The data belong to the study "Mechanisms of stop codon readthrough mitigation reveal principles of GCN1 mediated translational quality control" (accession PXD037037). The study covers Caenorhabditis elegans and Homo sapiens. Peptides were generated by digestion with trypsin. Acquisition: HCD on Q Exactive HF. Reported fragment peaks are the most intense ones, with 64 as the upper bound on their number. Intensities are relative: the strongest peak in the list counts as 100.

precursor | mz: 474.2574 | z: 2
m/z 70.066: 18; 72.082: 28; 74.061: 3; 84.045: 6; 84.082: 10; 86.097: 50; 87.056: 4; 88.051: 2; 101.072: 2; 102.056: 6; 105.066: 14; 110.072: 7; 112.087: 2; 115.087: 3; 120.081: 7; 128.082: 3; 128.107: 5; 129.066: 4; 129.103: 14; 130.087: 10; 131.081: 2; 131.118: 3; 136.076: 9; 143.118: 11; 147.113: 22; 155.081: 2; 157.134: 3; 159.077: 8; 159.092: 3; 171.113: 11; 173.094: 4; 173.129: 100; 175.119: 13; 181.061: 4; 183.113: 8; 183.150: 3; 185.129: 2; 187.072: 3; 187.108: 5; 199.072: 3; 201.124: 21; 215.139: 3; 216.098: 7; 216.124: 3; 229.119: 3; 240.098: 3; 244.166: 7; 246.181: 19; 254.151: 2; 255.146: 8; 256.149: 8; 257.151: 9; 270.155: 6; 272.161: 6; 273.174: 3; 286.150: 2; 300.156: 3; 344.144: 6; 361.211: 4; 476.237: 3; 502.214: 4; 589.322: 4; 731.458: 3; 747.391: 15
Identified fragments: 72.08 is V immonium, 84.08 is K-NH3 immonium, 86.10 is L/I immonium, 129.10 is y1-H2O, 130.09 is y1-NH3, 131.08 is internal SA-CO, 147.11 is y1, 157.13 is internal AL-CO, 159.08 is internal SA, 173.13 is a2, 183.11 is b2-H2O, 185.13 is internal AL, 201.12 is b2, 229.12 is internal LD, 246.18 is y2, 254.15 is internal ISA-H2O, 272.16 is internal ISA, 300.16 is internal ALD, 344.14 is internal LDD, 361.21 is y3, 476.24 is y4, 589.32 is y5, 747.39 is y7
Call: SISALDDVK (95%)
Calculated mass: 946.4971 Da
Precursor mass error: +3.3 ppm
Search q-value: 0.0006
Organism: Caenorhabditis elegans
Measured neutral mass: 946.500 Da
Residues whose order the peaks leave open: S1-I2, S3-A4